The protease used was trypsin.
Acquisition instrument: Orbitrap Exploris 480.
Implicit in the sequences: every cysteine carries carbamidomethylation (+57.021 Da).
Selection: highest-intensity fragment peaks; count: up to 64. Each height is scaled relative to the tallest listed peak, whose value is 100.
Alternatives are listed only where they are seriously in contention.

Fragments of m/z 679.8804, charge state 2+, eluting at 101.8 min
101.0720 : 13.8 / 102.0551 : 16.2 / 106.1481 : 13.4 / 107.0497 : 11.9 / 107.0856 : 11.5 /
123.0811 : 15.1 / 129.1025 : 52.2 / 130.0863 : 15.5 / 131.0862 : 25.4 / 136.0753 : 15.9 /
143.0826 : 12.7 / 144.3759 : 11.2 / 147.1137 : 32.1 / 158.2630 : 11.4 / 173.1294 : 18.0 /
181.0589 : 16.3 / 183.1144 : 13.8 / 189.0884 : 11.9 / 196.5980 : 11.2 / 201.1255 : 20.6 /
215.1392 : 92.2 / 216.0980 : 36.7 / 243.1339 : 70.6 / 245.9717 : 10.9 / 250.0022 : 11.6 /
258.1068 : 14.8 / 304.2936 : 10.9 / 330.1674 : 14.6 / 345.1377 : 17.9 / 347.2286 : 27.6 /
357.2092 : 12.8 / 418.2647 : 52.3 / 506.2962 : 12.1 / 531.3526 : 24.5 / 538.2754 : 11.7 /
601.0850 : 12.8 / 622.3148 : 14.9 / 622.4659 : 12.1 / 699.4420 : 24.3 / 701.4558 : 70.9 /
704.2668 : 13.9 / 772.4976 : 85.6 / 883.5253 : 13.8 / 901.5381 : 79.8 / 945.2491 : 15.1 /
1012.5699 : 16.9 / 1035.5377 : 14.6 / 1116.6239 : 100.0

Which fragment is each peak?
imm Q	101.0720
imm E	102.0551
y1-H2O	129.1025
y1-NH3	130.0863
y1	147.1137
internal SL-CO	173.1294
internal SL-H2O	183.1144
internal SL	201.1255
a2	215.1392
internal SQ	216.0980
b2	243.1339
internal QE	258.1068
b3	330.1674
y3	347.2286
y4	418.2647
y10-H2O 2+	506.2962
y5	531.3526
y7	701.4558
y8	772.4976
y9-H2O	883.5253
y9	901.5381
y10-NH3	1012.5699
y11	1116.6239

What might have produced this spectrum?
1. LESQEAGLIASLK 0.99

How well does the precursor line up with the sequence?
A theoretical m/z of 679.8799 puts the error at +0.7 ppm.

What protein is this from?
Mitochondrial inner membrane protein SHH4 (SHH4, Q06236), residues 143 to 155.

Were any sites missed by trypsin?
No missed sites.

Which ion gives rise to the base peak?
The ion y11 gives the peak at m/z 1116.6239; it corresponds to the last 11 residues (SQEAGLIASLK), charge 1+.